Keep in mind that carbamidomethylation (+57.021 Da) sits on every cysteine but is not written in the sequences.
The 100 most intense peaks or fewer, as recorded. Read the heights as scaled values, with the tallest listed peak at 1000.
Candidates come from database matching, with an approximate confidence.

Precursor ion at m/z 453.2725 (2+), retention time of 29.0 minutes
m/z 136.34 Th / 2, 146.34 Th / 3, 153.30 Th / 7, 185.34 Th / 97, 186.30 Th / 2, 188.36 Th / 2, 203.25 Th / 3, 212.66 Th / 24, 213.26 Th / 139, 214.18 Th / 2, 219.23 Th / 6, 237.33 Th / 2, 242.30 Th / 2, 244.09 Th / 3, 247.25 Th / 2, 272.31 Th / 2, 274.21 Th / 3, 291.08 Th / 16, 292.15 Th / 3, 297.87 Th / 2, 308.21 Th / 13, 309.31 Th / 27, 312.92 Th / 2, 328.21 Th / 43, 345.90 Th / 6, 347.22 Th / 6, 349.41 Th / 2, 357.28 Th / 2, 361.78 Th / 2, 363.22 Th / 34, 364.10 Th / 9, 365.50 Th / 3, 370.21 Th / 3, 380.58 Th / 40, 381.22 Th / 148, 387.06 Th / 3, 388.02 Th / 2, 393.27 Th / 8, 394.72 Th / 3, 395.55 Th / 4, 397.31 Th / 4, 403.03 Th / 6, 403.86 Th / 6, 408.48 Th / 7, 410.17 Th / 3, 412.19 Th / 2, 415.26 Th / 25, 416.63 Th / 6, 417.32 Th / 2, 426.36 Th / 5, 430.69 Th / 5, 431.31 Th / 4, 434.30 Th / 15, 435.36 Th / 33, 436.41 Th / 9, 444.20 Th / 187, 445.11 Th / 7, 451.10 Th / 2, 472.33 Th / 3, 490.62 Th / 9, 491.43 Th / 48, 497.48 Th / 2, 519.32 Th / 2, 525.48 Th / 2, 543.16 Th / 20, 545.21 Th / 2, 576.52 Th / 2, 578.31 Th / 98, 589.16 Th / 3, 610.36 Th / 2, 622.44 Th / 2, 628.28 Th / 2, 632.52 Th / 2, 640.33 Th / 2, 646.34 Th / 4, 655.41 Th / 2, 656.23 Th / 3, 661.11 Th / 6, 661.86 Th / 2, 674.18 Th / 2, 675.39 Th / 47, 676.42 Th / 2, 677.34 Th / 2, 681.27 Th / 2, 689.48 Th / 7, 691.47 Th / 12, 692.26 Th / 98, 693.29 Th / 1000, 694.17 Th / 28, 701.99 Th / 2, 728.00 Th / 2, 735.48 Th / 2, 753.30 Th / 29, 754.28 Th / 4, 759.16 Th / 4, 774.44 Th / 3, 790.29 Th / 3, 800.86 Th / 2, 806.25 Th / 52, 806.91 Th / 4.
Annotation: 363.22 -> y_3 +PIK(+6), 491.43 -> y_5 +GA, 578.31 -> y_6 +S, 693.29 -> y_7 +D, 806.25 -> y_8 +L, 213.26 -> b_2 +VL, 328.21 -> b_3 +D, 415.26 -> b_4 +S, 543.16 -> b_6 +GA, 753.30 -> b_8 +PI, 675.39 -> y_7-H2O, 185.34 -> a_2, 444.20 -> precursor-H2O²⁺, 364.10 -> y_3 M+1, 676.42 -> y_7-H2O M+1, 694.17 -> y_7 M+1, 754.28 -> b_8 M+1
Ranking:
#1 VLDSGAPIK(+6), 0.99
Elemental formula: C34[13C]6H70N10O13
Monoisotopic mass: 904.5325 Da
Precursor mass error: -2.3 ppm
Share of listed intensity explained: 73%
Bond coverage: 6 of 8
Protein match: ATP synthase F(1) complex catalytic subunit beta, mitochondrial (Atp5f1b, P56480)
Stretches of unproven order: G5-A6, P7-I8

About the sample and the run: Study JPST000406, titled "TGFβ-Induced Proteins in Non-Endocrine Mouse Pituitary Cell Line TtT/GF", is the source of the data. Taxon: Mus musculus. Conditions of this sample: strain: TtT/GF; material: cultured cells; silac mix: vehicle (light) and TGFβ (heavy); fraction: fraction 8. Proteins were digested with trypsin. Tandem mass spectra were obtained on LTQ Orbitrap. The fragment scans are low resolution (about ±0.5 m/z).